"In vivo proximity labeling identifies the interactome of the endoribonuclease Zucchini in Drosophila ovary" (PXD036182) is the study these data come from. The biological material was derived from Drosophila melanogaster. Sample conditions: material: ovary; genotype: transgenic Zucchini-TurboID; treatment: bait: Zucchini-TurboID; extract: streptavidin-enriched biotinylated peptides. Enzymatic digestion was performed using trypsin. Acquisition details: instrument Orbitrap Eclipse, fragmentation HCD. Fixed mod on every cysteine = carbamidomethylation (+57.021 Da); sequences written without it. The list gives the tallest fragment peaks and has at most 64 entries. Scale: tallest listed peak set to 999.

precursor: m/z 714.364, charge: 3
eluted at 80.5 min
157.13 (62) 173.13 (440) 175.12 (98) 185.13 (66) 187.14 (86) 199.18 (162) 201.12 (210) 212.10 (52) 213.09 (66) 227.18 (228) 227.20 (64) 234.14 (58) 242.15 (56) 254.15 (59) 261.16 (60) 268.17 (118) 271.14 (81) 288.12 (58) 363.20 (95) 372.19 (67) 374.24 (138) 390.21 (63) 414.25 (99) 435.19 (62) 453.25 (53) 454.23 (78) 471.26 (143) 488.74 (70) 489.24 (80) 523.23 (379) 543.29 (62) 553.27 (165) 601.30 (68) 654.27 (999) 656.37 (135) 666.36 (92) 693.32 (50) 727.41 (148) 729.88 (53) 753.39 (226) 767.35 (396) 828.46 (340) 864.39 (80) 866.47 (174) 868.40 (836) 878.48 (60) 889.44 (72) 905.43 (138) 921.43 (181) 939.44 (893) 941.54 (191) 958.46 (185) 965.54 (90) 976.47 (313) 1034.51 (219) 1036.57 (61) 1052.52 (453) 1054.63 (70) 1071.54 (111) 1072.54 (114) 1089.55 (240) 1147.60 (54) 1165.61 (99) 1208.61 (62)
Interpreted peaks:
mz,ion
175.12,y_1 +R
363.20,y_3 +ST
523.23,y_4 +C
654.27,y_5 +M
767.35,y_6 +I
868.40,y_7 +T
939.44,y_8 +A
1052.52,y_9 +L
1165.61,y_10 +I
201.12,b_2 +TV
372.19,b_4 +GN
471.26,b_5 +V
905.43,b_9
976.47,b_10 +A
1089.55,b_11 +I
921.43,y_8-18
1034.51,y_9-18
1147.60,y_10-18
453.25,b_5-18
454.23,b_5-17
601.30,b_6-17
958.46,b_10-18
1071.54,b_11-18
173.13,a_2
157.13,int(AI-28)
185.13,int(AI)
271.14,int(VGN)
288.12,int(ATD)
435.19,int(FATD)
1072.54,b_11-18 isotope
Assignment: TVGNVFATDAILATIMCSTR (prob. 0.99)
Modified residues: only the fixed ones
Chemical formula: C91H153N25O30S2
Order not fixed by the main ion series: T1-V2, G3-N4, F6-D9, S18-T19
Another precursor seems to contribute: LLFLLTALEPAAR, 2+, precursor 714.44. Ions: b_2 227.18, b_3 374.24, y_4 414.25, y_5 543.29, y_6 656.37, y_7 727.41, y_8 828.46, y_9 941.54, y_10 1054.63